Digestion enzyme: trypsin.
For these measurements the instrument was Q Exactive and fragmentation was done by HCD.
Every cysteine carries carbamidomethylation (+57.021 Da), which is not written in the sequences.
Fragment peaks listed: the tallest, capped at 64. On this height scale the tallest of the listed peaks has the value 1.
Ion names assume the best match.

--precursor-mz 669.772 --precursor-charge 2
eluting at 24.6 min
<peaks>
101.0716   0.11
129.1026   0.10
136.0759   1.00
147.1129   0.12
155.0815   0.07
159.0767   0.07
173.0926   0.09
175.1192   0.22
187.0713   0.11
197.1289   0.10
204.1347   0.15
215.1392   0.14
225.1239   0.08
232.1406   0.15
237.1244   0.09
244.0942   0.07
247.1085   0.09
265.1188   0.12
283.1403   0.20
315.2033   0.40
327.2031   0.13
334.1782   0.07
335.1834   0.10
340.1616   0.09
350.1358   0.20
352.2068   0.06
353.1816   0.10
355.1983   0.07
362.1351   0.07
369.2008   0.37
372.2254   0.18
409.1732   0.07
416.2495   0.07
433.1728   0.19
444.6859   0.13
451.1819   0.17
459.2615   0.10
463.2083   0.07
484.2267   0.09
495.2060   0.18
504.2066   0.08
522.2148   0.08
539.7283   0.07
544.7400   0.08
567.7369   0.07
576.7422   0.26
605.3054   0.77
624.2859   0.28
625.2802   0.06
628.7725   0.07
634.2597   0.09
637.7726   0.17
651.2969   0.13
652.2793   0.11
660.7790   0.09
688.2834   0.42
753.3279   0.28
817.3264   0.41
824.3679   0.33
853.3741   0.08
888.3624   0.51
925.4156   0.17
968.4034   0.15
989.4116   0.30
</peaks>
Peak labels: 175.1192: y1, 232.1406: y2, 369.2008: y3, 484.2267: y4, 688.2834: y6, 817.3264: y7, 888.3624: y8, 444.6859: y8++, 989.4116: y9, 495.2060: y9++, 576.7422: y10++, 634.2597: y11++, 187.0713: b2, 350.1358: b3, 451.1819: b4, 522.2148: b5, 624.2859: y6-CH4SO, 753.3279: y7-CH4SO, 824.3679: y8-CH4SO, 925.4156: y9-CH4SO, 463.2083: y9-CH4SO++, 544.7400: y10-CH4SO++, 567.7369: y10-H2O++, 433.1728: b4-H2O, 504.2066: b5-H2O, 159.0767: a2, 637.7726: p-CH4SO++, 155.0815: int TA-H2O, 173.0926: int TA, 237.1244: int YT-CO, 247.1085: int YT-H2O, 265.1188: int YT, 136.0759: immonium Y
Potential peptides:
  ADYTAEGM(+15.99)DHGR | 99%
Monoisotopic mass: 1337.5306 Da
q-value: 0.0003
Protein match: Mitochondrial ribosomal protein S34 (MRPS34, A0A8V0YY68)
Residues: 101-112
Taxon: Gallus gallus